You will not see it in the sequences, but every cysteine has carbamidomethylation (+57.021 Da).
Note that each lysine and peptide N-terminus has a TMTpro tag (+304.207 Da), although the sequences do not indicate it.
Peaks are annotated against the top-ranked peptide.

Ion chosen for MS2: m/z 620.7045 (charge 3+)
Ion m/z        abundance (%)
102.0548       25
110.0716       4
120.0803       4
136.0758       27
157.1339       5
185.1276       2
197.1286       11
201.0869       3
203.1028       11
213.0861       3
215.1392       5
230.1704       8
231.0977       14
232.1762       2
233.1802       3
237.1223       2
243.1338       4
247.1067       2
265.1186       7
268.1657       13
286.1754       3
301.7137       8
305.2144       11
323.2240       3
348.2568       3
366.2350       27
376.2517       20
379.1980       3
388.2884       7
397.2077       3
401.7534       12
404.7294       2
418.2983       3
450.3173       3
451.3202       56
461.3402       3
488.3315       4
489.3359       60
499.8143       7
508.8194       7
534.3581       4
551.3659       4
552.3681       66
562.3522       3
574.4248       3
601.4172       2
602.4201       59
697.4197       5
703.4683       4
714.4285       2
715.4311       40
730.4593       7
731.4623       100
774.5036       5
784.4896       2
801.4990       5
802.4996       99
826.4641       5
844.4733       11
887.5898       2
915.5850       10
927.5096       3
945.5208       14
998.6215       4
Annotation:
m/z 731.46: b4
m/z 802.50: b5
m/z 552.37: y2
m/z 489.34: b2
m/z 602.42: b3
m/z 451.32: y1
m/z 715.43: y3
m/z 136.08: immonium Y
m/z 102.05: immonium E
m/z 376.25: b1
m/z 231.10: internal TE
m/z 945.52: y5
m/z 268.17: internal AIT-H2O
m/z 197.13: internal IT-H2O
m/z 203.10: internal TE-CO
m/z 305.21: whole tag
m/z 844.47: y4
m/z 915.59: b6
m/z 265.12: internal YT
m/z 215.14: internal IT
m/z 157.13: internal AI-CO
m/z 697.42: y3-H2O
m/z 774.50: a5
m/z 826.46: y4-H2O
m/z 998.62: b7-H2O
m/z 703.47: a4
m/z 243.13: internal IE
m/z 534.36: y2-H2O
m/z 927.51: y5-H2O
m/z 201.09: internal EA
m/z 348.26: a1
m/z 461.34: a2
m/z 574.42: a3
m/z 286.18: internal AIT
m/z 213.09: internal TE-H2O
m/z 185.13: internal AI
m/z 887.59: a6
m/z 237.12: internal YT-CO
m/z 247.11: internal YT-H2O
m/z 784.49: b5-H2O
Candidate: ALIEAITEYTK (0.99)
Modified residues: only the fixed ones
Calculated monoisotopic mass: 1859.0901 Da
Bond coverage: 10 of 10
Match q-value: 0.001
Source protein: Diablo IAP-binding mitochondrial protein (DIABLO, Q9NR28)
Residues: 95-105
Organism: Homo sapiens
Precursor neutral mass: 1859.092 Da

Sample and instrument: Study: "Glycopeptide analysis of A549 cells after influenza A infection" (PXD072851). Sample details: organism: Homo sapiens; influenza A virus; strain: A549; material: cells; fraction: F14. Enzymatic digestion was performed using trypsin. MS/MS fragmentation: HCD.